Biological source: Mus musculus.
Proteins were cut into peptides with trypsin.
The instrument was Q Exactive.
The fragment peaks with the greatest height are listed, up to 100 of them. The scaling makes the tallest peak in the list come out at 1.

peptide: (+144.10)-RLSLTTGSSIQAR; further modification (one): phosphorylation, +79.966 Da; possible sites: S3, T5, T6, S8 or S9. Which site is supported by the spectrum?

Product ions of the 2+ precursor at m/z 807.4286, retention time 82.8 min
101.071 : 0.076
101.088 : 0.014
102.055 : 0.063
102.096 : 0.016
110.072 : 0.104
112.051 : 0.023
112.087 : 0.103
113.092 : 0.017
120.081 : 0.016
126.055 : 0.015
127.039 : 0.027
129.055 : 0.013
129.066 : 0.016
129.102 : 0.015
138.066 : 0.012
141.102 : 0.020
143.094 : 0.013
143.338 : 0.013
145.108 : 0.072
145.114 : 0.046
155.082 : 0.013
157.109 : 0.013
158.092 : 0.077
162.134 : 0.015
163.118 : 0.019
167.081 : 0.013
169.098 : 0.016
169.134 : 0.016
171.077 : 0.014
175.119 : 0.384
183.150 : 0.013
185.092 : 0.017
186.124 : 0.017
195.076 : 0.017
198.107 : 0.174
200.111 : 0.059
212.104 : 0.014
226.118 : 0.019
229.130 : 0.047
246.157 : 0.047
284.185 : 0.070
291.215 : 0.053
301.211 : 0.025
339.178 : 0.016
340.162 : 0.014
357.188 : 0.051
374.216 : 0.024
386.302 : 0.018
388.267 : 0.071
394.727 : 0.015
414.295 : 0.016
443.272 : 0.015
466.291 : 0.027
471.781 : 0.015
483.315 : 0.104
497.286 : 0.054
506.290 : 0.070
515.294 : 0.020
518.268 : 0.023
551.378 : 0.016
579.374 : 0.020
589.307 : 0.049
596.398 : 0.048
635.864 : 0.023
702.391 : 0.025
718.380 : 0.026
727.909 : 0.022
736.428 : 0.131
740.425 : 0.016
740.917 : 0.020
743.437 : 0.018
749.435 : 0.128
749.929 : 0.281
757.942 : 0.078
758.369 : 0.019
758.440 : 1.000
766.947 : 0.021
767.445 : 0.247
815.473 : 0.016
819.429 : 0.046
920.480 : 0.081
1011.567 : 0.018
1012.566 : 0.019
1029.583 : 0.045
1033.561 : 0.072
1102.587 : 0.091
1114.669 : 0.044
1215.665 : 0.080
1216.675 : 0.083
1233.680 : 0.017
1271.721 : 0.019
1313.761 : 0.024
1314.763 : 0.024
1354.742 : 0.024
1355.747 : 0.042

The site of modification is S3; the peptide is (+144.10)-RLS(+79.97)LTTGSSIQAR. The signal assigned to y(9) at 920.480 and y(10) at 1033.561 is compatible with S3 and not with T5. When tested against y(8) at 819.429, y(9) at 920.480 and y(10) at 1033.561, the placement at S3 holds and the placement at T6 does not. When tested against y(8) at 819.429, y(9) at 920.480 and y(10) at 1033.561, the placement at S3 holds and the placement at S8 does not.

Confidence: confident
Interpreted peaks: Q immonium 101.071 | R-NH3 immonium 112.087 | tag ion 145.108 | y(1)-H2O 157.109 | y(1)-NH3 158.092 | y(1) 175.119 | y(2)-NH3 229.130 | y(2) 246.157 | b(1) 301.211 | y(3)-NH3 357.188 | y(3) 374.216 | a(2) 386.302 | b(2) 414.295 | b(8)-H3PO4²⁺ 471.781 | b(3)-H3PO4 483.315 | b(9)-H3PO4²⁺ 515.294 | b(4)-H3PO4 596.398 | b(11)-H3PO4²⁺ 635.864 | y(7) 718.380 | precursor-H3PO4²⁺ 758.440 | y(8) 819.429 | y(9) 920.480 | b(9)-H3PO4 1029.583 | y(10) 1033.561 | y(11)-H3PO4 1102.587 | y(12)-H3PO4 1215.665 | y(12)-H3PO4 iso1 1216.675